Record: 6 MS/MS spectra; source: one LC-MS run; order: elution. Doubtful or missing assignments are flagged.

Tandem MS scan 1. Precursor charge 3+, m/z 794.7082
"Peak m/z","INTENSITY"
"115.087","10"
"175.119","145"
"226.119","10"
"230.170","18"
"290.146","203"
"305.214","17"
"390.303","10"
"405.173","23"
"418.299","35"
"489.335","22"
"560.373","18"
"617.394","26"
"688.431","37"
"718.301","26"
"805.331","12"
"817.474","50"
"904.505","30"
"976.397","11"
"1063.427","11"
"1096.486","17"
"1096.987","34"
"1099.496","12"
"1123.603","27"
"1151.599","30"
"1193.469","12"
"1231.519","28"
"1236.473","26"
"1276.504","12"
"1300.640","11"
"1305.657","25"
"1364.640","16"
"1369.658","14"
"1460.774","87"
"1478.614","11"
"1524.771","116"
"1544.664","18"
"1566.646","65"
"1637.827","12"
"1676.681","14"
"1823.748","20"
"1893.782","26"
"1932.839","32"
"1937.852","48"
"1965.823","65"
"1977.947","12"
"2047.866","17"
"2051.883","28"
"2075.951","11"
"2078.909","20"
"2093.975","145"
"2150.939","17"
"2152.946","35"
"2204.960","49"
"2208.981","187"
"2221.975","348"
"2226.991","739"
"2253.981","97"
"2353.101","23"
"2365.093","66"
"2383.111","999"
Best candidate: unknown

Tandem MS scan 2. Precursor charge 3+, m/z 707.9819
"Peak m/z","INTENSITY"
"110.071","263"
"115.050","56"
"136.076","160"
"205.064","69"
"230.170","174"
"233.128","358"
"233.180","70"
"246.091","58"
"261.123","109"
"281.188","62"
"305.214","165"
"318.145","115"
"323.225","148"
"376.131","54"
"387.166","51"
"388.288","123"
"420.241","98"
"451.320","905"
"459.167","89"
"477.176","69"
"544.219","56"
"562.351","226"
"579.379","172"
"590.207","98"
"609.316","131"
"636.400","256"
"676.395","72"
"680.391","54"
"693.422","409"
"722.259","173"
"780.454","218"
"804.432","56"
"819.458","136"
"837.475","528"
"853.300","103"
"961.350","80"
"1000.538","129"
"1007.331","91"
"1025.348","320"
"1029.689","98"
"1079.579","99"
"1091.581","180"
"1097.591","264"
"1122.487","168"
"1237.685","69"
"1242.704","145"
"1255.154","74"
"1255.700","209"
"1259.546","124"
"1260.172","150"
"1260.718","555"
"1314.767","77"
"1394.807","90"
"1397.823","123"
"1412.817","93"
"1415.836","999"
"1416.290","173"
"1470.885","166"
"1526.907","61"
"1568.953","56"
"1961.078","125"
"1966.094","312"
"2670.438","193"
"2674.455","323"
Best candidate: M(+15.99)GGGGTMNMGDPYGSGGQK(+304.21)
Match probability: 99%
Error: -0.5 ppm
Fragment ions: y1 = 451.320; y2 = 579.379; y3 = 636.400; y4 = 693.422; y5 = 780.454; y6 = 837.475; y7 = 1000.538; y8 = 1097.591; b2 = 205.064; b5 = 376.131; b6 = 477.176; b8 = 722.259; b9 = 853.300; b11 = 1025.348; y2-17 = 562.351; y4-17 = 676.395; y6-18 = 819.458; y8-18 = 1079.579; b6-18 = 459.167; b7-64 = 544.219; b7-18 = 590.207; b11-64 = 961.350; b11-18 = 1007.331; internal GG = 115.050; internal PY-28 = 233.128; internal MN = 246.091; internal PY = 261.123; internal PYG = 318.145; imm(Y) = 136.076; intact tag = 305.214

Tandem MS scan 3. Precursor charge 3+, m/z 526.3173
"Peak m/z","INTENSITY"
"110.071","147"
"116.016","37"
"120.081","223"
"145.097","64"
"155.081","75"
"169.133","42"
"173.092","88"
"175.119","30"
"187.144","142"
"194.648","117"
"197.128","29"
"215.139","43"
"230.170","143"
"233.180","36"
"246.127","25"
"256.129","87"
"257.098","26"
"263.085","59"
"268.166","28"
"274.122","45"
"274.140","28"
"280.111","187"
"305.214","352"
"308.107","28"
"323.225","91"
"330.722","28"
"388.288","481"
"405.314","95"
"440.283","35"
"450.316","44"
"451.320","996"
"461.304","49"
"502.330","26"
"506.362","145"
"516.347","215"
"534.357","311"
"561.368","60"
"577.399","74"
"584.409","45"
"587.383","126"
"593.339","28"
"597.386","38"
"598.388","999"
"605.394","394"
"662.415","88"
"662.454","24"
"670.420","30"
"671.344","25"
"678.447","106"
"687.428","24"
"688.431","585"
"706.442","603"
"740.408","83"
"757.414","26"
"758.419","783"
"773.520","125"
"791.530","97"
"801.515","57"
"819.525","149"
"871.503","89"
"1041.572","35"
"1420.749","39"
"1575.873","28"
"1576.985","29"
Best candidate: K(+304.21)TATLC(+57.02)FK(+304.21)
Match probability: 95%
Error: -0.2 ppm
Fragment ions: y1 = 451.320; y2 = 598.388; y3 = 758.419; y4 = 871.503; b2 = 534.357; b3 = 605.394; b4 = 706.442; b5 = 819.525; y3-18 = 740.408; b2-18 = 516.347; b3-18 = 587.383; b4-18 = 688.431; b5-18 = 801.515; a1 = 405.314; a2 = 506.362; a3 = 577.399; a4 = 678.447; a5 = 791.530; internal TA-28 = 145.097; internal TA-18 = 155.081; internal TA = 173.092; internal TL-28 = 187.144; internal TL-18 = 197.128; internal TL = 215.139; internal LC(+57.02)-28 = 246.127; internal TAT-18 = 256.129; internal LC(+57.02) = 274.122; internal TAT = 274.140; internal C(+57.02)F-28 = 280.111; internal C(+57.02)F = 308.107; imm(F) = 120.081; intact tag = 305.214

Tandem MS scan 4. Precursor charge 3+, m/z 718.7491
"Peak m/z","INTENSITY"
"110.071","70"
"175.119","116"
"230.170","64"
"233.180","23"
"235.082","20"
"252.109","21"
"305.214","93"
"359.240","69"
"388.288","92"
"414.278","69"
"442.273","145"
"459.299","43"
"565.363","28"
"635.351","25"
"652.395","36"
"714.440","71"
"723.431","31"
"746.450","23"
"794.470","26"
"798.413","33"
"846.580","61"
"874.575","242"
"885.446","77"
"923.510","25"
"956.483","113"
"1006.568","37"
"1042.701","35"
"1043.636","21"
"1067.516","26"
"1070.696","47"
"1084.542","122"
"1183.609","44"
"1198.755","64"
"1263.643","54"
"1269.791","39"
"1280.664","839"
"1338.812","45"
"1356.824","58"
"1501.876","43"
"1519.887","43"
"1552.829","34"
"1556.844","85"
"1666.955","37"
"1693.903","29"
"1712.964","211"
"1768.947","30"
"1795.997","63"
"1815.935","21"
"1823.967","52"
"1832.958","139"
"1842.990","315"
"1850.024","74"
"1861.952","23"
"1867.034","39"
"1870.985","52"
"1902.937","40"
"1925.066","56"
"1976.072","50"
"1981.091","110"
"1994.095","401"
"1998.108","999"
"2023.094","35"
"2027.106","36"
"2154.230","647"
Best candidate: (+304.21)-HK(+304.21)PVQASYFEALR
Match probability: 99%
Error: +0.6 ppm
Fragment ions: y1 = 175.119; y3 = 359.240; y5 = 635.351; y6 = 798.413; y7 = 885.446; y8 = 956.483; y9 = 1084.542; y10 = 1183.609; y11 = 1280.664; y12 = 1712.964; b1 = 442.273; b2 = 874.575; b4 = 1070.696; b5 = 1198.755; b6 = 1269.791; b7 = 1356.824; b8 = 1519.887; b9 = 1666.955; b10 = 1795.997; b11 = 1867.034; y9-17 = 1067.516; y11-17 = 1263.643; b7-18 = 1338.812; b8-18 = 1501.876; a1 = 414.278; a2 = 846.580; a4 = 1042.701; precursor = 2154.230; imm(H) = 110.071; intact tag = 305.214

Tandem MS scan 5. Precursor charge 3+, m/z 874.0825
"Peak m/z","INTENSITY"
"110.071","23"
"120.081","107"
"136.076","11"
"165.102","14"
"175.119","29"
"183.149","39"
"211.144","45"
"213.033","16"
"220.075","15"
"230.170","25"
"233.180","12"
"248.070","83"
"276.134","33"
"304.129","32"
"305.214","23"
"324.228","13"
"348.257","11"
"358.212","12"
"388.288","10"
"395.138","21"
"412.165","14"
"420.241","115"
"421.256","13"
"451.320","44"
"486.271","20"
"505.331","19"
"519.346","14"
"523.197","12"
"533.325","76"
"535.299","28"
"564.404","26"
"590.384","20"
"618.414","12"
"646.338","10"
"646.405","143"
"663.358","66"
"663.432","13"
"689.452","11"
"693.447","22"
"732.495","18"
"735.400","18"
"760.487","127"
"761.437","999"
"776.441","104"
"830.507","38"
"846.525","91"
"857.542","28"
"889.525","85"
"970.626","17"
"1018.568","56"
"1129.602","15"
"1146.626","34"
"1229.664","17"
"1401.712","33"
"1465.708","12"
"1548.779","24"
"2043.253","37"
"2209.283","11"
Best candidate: SC(+57.02)FQPLFQFGDM(+15.99)QEIIQNFVR
Match probability: 98%
Error: +0.2 ppm
Fragment ions: y1 = 175.119; y3 = 421.256; y4 = 535.299; y5 = 663.358; y6 = 776.441; y7 = 889.525; y8 = 1018.568; y9 = 1146.626; y12 = 1465.708; b2 = 248.070; b3 = 395.138; b4 = 523.197; y9-17 = 1129.602; y10-64 = 1229.664; y12-64 = 1401.712; y13-64 = 1548.779; a2 = 220.075; internal PLF = 358.212; internal FQPL = 486.271; imm(F) = 120.081

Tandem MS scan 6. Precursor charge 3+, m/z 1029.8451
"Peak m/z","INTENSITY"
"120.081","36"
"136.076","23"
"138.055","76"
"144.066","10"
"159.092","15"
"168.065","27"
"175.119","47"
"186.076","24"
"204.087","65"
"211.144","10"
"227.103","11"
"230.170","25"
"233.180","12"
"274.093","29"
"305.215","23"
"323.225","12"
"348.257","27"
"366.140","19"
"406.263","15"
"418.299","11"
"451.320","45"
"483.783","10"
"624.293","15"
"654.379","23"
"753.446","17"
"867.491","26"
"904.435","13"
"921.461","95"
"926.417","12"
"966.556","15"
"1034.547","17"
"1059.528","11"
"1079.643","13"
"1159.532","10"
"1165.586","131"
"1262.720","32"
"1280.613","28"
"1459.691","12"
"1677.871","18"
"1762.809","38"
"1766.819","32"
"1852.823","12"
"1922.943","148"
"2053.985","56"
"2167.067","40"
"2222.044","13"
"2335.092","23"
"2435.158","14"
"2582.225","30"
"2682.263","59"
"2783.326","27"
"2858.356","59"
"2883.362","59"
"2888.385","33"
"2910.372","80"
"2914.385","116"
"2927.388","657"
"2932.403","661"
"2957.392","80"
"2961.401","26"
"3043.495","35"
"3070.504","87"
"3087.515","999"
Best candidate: (+304.21)-TTFVNVIASGQFSEDMIPTVGFNMR, carrying a sodium ion in place of a proton (+21.982 Da) at an undetermined site
Match probability: 90%
Fragment ions: y1 = 175.119; y5 = 624.293; y8 = 921.461; y9 = 1034.547; y10 = 1165.586; y11 = 1280.613; y21 = 2335.092; y24 = 2682.263; b1 = 406.263; b3 = 654.379; b4 = 753.446; b5 = 867.491; b6 = 966.556; b7 = 1079.643; b15 = 1922.943; b16 = 2053.985; b17 = 2167.067; y8-17 = 904.435; y21-17^2 = 1159.532; precursor = 3087.515; imm(F) = 120.081; intact tag = 305.215

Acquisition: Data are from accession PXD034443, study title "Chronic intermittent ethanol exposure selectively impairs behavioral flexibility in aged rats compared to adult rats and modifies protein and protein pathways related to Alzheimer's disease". Species sampled: Rattus norvegicus. Conditions of this sample: material: hippocampus; time: young adult (8 weeks old at start); tmt mix: ethanol gavage and water gavage rats; fraction: 13. Protease for the digest: trypsin. Instrument for these spectra: Q Exactive HF.